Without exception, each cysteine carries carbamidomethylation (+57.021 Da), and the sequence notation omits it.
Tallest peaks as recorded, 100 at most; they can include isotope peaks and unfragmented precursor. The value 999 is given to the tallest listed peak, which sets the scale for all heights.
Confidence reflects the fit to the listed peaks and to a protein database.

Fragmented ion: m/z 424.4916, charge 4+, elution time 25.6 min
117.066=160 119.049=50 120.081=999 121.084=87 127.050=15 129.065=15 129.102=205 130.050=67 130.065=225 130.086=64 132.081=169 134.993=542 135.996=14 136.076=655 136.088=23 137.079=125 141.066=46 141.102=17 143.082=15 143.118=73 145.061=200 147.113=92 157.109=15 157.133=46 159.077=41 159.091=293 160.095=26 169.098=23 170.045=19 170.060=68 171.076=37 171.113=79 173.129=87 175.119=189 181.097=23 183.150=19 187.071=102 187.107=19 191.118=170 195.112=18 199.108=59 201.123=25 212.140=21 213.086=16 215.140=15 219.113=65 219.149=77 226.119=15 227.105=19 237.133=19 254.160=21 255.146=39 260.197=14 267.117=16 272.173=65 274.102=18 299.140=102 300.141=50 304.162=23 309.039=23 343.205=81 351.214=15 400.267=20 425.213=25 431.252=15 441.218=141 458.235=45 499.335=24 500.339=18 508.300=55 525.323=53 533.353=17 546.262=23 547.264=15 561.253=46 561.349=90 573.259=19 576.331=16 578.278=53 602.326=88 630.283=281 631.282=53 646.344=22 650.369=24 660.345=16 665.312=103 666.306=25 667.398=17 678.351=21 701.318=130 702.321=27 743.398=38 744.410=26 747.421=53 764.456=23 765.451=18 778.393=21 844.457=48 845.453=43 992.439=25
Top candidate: SGEPPRPLPPAAPRPR
Confidence in the match: 90%
Mods: none | Calculated monoisotopic mass: 1693.9376 Da | Precursor mass error: -0.2 ppm | Explained intensity: 13% | Bonds covered: 8 of 15 | Source protein: Latent-transforming growth factor beta-binding protein 2 (LTBP2, Q14767) | Position in protein: 533-548 | Precursor neutral mass: 1693.937 Da
Fragment ions:
145.061 b2
175.119 y1
117.066 a2
272.173 y2
508.300 y4-NH3
747.421 y7-NH3
525.323 y4
255.146 y2-NH3
650.369 y6-NH3
764.456 y7
254.160 y2-H2O
274.102 b3
667.398 y6
127.050 b2-H2O
157.109 y1-H2O
431.252 y8++

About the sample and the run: Source organism: Homo sapiens. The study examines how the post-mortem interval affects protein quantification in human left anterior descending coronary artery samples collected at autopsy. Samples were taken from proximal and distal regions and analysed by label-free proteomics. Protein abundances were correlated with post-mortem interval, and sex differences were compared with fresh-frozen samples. Conditions of this sample: material: left anterior descending coronary artery, proximal segment. Protease: trypsin. Fragmentation was carried out by HCD, with Q Exactive HF as the instrument.